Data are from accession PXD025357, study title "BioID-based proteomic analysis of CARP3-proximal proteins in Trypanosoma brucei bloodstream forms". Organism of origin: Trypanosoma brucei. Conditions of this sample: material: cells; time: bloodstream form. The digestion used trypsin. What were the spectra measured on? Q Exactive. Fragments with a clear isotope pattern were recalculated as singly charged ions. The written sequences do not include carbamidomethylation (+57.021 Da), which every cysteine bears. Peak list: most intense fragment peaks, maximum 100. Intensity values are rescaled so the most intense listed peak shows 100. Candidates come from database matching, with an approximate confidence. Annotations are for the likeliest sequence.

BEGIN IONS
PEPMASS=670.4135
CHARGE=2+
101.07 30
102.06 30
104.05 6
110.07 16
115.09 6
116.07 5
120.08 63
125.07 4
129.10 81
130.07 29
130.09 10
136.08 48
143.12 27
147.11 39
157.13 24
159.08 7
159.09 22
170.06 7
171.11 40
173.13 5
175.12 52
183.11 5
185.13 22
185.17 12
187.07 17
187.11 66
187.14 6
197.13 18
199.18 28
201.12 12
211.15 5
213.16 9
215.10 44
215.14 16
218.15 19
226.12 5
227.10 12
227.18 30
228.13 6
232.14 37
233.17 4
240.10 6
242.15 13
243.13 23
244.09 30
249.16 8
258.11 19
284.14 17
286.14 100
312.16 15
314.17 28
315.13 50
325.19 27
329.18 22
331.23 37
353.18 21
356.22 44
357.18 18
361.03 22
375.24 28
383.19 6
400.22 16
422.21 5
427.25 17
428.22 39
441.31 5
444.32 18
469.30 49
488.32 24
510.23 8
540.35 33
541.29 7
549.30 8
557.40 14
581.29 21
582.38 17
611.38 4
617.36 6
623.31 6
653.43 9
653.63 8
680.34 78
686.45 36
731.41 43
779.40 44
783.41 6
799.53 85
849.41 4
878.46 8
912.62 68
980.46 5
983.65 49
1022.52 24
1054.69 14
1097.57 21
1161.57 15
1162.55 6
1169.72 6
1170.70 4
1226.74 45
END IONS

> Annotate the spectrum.
147.11 [y1 +K], 218.15 [y2 +A], 331.23 [y3 +L], 444.32 [y4 +I], 557.40 [y5 +I], 686.45 [y6 +E], 799.53 [y7 +I], 912.62 [y8 +L], 983.65 [y9 +A], 1054.69 [y10 +A], 1169.72 [y11 +D], 1226.74 [y12 +G], 171.11 [b2 +IG], 286.14 [b3 +D], 357.18 [b4 +A], 428.22 [b5 +A], 541.29 [b6 +L], 129.10 [y1-H2O], 130.09 [y1-NH3], 201.12 [y2-NH3], 143.12 [a2], 329.18 [a4], 400.22 [a5], 244.09 [internal GDA], 258.11 [internal DAA], 315.13 [internal GDAA], 356.22 [internal LIE], 427.25 [internal ALIE], 469.30 [internal LIEI], 102.06 [immonium E]

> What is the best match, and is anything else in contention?
IGDAALIEIILAK 0.99